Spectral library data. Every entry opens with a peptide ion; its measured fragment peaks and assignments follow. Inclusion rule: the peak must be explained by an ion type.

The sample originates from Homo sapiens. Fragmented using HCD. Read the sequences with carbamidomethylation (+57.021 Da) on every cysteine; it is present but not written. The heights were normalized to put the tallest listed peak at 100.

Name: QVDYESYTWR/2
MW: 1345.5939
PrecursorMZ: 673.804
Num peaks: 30
101.071 14 a1
136.075 100 imm Y
158.092 6 y1-NH3
159.091 8 imm W
175.119 33 y1
200.139 57 a2
210.123 21 b2-H2O
211.107 16 b2-NH3
228.133 10 b2
251.102 23 int(SY)
265.117 6 int(YT)
279.096 6 int(DY)
293.112 10 int(YE)
325.150 21 b3-H2O
326.132 12 b3-NH3
344.171 8 y2-NH3
361.197 12 y2
462.247 16 y3
488.212 4 b4-H2O
625.308 16 y4
664.796 24 precursor-H2O 2+
665.297 24 precursor-H2O 2+ isotope
712.339 65 y5
823.370 9 y6-H2O
841.381 42 y6
986.436 4 y7-H2O
1004.445 26 y7
1101.468 6 y8-H2O
1119.472 71 y8
1218.551 6 y9
Match probability: 99%

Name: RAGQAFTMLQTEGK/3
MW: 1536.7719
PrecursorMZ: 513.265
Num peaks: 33
120.081 97 imm F
129.103 29 y1-H2O
130.087 7 y1-NH3
147.113 9 y1
186.124 10 y2-H2O
204.135 30 y2
205.101 7 int(TM-CO)
233.095 6 int(TM)
242.151 7 int(LQ)
285.166 4 b3
315.167 16 y3-H2O
333.174 6 y3
357.688 5 b7-H2O 2+
366.695 5 b7 2+
413.226 44 b4
434.225 30 y4
456.269 54 a5
467.237 5 b5-NH3
484.264 100 b5
544.274 13 y5-H2O
545.260 25 y5-NH3
562.283 18 y5
603.339 21 a6
631.333 31 b6
675.368 44 y6
704.385 10 a7
714.369 27 b7-H2O
732.379 22 b7
806.407 14 y7
835.422 8 a8
845.417 6 b8-H2O
863.420 12 b8
907.456 14 y8
Match probability: 99%

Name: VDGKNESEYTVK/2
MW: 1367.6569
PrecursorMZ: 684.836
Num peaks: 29
129.103 56 y1-H2O
130.086 11 y1-NH3
136.075 8 imm Y
147.113 34 y1
186.124 35 int(GK)
215.103 10 b2
246.181 18 y2
347.229 8 y3
400.219 5 b4
510.291 20 y4
514.261 6 b5
549.275 19 y9 2+
553.242 5 b10-H2O 2+
562.249 7 b10 2+
577.788 95 y10 2+
626.292 9 y11-H2O 2+
626.784 6 y11-NH3 2+
635.300 54 y11 2+
643.305 8 b6
675.834 42 precursor-H2O 2+
676.325 29 precursor-NH3 2+
726.365 28 y6
855.405 37 y7
859.385 9 b8
952.432 7 y8-NH3
969.455 100 y8
1105.488 6 b10-H2O
1123.490 7 b10
1154.578 8 y10
Match probability: 99%